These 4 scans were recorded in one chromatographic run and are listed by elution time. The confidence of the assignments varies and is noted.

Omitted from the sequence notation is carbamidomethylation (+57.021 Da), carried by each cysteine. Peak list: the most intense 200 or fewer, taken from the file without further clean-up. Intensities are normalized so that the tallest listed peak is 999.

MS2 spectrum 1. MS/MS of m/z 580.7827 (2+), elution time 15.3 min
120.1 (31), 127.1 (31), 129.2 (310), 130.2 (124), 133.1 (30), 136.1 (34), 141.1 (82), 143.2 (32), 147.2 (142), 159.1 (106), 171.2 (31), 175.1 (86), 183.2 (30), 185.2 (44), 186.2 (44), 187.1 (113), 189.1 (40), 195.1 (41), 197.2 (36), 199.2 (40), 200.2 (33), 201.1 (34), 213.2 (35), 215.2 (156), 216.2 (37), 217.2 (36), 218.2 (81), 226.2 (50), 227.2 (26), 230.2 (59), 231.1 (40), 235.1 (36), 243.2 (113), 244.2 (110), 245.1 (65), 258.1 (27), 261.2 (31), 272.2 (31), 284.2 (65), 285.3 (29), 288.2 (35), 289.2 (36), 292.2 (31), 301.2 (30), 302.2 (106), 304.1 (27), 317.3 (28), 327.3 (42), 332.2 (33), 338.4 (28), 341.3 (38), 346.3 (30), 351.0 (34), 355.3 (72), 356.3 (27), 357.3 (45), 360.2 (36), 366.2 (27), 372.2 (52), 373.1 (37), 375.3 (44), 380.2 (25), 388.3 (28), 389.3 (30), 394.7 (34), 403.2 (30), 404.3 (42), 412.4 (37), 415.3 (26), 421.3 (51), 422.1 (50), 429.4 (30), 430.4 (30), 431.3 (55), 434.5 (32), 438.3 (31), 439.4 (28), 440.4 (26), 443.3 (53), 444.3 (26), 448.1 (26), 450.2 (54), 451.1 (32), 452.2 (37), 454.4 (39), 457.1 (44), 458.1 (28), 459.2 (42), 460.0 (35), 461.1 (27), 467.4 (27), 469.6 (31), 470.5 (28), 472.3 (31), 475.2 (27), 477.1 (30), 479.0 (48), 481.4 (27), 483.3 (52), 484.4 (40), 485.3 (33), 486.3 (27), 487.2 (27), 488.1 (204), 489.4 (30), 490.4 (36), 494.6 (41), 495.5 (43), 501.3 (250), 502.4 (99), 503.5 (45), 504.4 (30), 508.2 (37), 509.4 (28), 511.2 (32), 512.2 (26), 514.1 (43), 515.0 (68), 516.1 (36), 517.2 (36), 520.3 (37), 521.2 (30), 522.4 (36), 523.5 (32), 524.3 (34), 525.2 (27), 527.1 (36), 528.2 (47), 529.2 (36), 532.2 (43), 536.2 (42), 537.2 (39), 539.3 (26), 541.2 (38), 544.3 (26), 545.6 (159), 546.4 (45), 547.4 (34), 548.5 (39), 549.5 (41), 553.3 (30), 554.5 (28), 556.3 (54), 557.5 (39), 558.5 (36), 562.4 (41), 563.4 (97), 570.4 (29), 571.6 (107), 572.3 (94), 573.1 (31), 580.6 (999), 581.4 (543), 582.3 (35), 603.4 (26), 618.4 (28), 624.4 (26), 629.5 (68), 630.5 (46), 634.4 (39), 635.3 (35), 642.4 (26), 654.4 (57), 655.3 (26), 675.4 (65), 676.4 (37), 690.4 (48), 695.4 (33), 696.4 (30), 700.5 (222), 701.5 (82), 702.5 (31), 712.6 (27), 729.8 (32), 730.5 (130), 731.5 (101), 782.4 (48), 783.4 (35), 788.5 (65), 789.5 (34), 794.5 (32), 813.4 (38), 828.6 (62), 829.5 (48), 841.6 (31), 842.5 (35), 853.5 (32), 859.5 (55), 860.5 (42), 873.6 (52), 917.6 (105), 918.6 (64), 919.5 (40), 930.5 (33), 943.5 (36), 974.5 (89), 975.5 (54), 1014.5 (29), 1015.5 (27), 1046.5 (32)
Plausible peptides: {"ADDETKPWAK": "99%"}
Modifications: none
Chemical formula: C51H77N13O18
Observed mass: 1159.551 Da
Ion assignments:
m/z 129.2: y1-18
m/z 147.2: y1
m/z 187.1: b2
m/z 218.2: y2
m/z 284.2: b3-18
m/z 302.2: b3
m/z 403.2: a4
m/z 404.3: y3
m/z 483.3: y4-18
m/z 488.1: y8(2+)
m/z 501.3: y4
m/z 502.4: y4 M+1
m/z 532.2: b5
m/z 545.6: y9(2+)
m/z 571.6: parent-18(2+)
m/z 629.5: y5
m/z 730.5: y6
m/z 859.5: y7
m/z 943.5: b8
m/z 974.5: y8
m/z 975.5: y8 M+1
m/z 1014.5: b9

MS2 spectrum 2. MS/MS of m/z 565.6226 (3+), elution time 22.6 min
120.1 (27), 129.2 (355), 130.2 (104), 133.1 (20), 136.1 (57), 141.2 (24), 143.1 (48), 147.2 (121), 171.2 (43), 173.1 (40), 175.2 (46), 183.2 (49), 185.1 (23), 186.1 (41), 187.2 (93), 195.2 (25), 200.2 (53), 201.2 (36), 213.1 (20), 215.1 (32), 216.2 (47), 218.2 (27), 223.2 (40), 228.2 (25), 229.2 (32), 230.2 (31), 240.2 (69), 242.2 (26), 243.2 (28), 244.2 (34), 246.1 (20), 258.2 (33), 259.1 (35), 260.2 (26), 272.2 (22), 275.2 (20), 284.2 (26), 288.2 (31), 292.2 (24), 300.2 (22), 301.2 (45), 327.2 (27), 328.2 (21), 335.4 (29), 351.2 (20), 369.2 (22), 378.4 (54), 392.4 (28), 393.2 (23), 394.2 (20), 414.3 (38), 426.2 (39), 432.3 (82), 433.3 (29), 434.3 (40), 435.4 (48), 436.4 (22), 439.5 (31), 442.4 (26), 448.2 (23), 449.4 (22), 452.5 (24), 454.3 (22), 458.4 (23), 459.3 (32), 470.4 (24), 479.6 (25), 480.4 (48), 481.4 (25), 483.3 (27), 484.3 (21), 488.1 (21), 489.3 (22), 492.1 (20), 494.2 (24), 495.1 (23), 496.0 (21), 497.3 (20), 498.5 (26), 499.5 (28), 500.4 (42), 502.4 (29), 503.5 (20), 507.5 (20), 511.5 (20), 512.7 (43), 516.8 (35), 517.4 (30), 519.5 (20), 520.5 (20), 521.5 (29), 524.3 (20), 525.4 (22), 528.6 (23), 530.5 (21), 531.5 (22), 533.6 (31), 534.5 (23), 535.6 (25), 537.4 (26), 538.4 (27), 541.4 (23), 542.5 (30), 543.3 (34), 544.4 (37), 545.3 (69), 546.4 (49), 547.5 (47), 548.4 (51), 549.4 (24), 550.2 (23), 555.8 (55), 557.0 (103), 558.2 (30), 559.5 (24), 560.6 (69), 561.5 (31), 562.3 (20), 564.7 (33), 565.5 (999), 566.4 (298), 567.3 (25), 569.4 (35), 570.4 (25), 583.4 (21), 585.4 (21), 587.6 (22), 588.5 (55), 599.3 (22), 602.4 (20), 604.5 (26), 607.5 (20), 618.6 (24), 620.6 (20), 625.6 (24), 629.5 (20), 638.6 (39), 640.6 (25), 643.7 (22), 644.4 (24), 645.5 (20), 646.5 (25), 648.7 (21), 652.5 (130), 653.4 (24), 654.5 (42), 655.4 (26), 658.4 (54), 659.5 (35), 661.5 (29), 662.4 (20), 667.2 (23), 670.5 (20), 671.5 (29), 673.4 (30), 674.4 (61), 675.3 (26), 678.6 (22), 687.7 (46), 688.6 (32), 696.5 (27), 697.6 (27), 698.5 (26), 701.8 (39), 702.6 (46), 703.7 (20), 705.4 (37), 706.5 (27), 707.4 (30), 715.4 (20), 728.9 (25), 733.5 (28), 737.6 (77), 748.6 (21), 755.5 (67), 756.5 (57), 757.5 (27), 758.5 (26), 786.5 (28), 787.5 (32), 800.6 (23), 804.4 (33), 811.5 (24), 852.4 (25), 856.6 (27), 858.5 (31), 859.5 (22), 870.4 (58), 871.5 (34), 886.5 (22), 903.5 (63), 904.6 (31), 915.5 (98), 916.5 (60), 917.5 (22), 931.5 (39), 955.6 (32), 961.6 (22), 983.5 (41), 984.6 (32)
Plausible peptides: unidentified
Observed mass: 1693.846 Da

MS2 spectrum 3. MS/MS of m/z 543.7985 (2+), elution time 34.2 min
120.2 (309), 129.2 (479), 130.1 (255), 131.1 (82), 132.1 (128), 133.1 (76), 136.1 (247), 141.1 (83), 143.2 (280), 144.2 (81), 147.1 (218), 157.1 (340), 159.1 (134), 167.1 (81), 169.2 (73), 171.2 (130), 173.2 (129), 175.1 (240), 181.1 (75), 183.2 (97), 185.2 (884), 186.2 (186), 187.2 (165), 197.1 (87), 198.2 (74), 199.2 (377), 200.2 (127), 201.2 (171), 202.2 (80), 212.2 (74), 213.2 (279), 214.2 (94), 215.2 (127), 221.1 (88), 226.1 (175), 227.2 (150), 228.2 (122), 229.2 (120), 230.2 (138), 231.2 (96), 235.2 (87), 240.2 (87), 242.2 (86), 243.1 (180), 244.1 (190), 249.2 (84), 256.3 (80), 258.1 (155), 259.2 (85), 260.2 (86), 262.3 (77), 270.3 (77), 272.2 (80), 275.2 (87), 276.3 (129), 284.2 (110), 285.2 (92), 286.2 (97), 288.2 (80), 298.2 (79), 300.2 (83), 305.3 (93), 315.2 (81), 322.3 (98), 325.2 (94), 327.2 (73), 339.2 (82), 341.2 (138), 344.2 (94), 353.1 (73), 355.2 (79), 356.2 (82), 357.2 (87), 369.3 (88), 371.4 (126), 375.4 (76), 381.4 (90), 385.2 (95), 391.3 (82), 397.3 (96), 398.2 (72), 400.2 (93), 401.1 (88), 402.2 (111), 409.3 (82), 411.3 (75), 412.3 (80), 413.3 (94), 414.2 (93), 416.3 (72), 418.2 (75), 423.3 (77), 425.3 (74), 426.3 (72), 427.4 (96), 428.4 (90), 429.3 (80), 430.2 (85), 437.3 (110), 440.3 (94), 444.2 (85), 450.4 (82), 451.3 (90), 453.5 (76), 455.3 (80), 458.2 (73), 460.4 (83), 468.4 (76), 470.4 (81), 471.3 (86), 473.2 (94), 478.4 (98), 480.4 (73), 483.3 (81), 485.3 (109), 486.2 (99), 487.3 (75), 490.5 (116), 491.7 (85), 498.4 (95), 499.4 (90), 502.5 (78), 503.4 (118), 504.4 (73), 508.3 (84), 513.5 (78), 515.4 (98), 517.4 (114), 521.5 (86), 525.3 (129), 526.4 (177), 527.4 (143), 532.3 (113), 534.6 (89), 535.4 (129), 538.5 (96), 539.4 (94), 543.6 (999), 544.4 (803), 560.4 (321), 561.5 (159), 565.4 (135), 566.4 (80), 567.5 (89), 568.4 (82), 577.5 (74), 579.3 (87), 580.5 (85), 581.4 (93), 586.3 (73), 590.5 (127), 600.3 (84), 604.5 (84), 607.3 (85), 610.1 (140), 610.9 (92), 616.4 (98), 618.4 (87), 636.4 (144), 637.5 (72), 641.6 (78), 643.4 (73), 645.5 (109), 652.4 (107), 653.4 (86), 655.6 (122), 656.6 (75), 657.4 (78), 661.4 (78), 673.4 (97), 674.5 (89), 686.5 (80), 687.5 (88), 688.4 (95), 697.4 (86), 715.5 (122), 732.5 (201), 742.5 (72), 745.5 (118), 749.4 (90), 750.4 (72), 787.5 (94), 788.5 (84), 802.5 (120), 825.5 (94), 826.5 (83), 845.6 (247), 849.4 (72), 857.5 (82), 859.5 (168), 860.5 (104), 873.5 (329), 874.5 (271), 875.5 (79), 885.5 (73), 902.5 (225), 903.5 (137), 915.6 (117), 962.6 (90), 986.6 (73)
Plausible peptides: {"ALDNLGNITR": "95%"}
Modifications: none
Chemical formula: C45H79N15O16
Observed mass: 1085.582 Da
Ion assignments:
m/z 157.1: a2
m/z 175.1: y1
m/z 185.2: b2
m/z 272.2: a3
m/z 276.3: y2
m/z 300.2: b3
m/z 503.4: y4
m/z 560.4: y5
m/z 561.5: y5 M+1
m/z 673.4: y6
m/z 787.5: y7
m/z 902.5: y8
m/z 903.5: y8 M+1

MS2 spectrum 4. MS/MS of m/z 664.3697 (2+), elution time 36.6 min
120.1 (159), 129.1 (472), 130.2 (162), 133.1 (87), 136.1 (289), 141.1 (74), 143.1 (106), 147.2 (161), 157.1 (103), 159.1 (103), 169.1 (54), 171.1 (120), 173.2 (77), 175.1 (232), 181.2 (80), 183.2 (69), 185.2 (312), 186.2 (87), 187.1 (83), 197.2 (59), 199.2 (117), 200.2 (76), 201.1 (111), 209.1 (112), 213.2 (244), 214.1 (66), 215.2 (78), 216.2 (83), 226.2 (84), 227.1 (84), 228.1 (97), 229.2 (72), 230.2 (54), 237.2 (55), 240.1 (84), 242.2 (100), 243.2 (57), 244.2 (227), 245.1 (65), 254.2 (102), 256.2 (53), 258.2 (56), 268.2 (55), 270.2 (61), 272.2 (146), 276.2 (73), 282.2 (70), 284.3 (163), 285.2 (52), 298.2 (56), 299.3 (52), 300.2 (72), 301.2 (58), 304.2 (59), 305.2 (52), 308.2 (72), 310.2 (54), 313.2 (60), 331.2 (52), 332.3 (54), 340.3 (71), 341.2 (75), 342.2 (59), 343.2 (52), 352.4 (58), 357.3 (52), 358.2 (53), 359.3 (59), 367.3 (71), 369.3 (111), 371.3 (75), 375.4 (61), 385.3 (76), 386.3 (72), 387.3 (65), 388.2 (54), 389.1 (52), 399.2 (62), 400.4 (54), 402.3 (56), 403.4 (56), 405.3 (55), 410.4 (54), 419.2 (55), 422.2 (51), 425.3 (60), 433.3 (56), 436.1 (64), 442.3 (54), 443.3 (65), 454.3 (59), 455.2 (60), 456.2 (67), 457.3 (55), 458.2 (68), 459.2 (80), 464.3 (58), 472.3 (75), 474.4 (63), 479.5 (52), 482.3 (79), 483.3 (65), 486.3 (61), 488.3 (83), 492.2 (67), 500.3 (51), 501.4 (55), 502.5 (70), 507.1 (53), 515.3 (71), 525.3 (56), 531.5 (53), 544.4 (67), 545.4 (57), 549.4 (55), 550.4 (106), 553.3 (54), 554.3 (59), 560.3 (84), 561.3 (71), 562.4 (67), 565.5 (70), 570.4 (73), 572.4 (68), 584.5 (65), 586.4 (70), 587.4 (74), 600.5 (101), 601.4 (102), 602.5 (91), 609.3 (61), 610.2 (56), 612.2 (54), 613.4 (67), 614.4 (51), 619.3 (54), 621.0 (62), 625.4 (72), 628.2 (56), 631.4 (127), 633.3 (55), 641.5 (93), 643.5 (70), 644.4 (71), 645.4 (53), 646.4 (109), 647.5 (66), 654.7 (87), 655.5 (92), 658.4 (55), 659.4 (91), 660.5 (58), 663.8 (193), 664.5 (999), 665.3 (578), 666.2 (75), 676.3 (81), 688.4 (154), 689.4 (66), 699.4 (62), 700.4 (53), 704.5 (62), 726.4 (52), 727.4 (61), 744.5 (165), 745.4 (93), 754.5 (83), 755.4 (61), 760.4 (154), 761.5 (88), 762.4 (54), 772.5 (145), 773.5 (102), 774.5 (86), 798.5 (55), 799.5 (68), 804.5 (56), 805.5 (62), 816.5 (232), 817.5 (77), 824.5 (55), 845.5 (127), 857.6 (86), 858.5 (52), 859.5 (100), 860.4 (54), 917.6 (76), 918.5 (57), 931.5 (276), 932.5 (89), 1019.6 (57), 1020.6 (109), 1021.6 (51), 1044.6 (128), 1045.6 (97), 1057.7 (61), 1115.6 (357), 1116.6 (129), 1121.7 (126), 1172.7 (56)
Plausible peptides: {"IVALDQSLNQAR": "99%"}
Modifications: none
Chemical formula: C56H98N18O19
Observed mass: 1326.725 Da
Ion assignments:
m/z 175.1: y1
m/z 185.2: a2
m/z 213.2: b2
m/z 284.3: b3
m/z 488.3: y4
m/z 601.4: y5
m/z 655.5: parent-18(2+)
m/z 688.4: y6
m/z 689.4: y6 M+1
m/z 727.4: b7
m/z 816.5: y7
m/z 817.5: y7 M+1
m/z 931.5: y8
m/z 932.5: y8 M+1
m/z 1044.6: y9
m/z 1045.6: y9 M+1
m/z 1115.6: y10
m/z 1116.6: y10 M+1

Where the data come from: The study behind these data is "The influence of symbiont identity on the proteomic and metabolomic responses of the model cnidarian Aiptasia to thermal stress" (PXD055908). The sample was taken from Exaiptasia diaphana. The study asks how the identity of the dinoflagellate symbiont (native Breviolum minutum versus non-native Symbiodinium microadriaticum or Durusdinium trenchii) shapes the host proteome and metabolome response of the anemone Aiptasia to heat stress. Inoculated anemones were kept at control temperature or ramped to 32 °C, with 5 replicate jars per symbiont and temperature, and the host fraction was analysed. Recorded for this sample: material: host tissue fraction (symbionts removed). The peptides come from proteins digested with trypsin. Instrument: Orbitrap Fusion Lumos (fragmentation by HCD). MS2 resolution: low (0.5 m/z tolerance).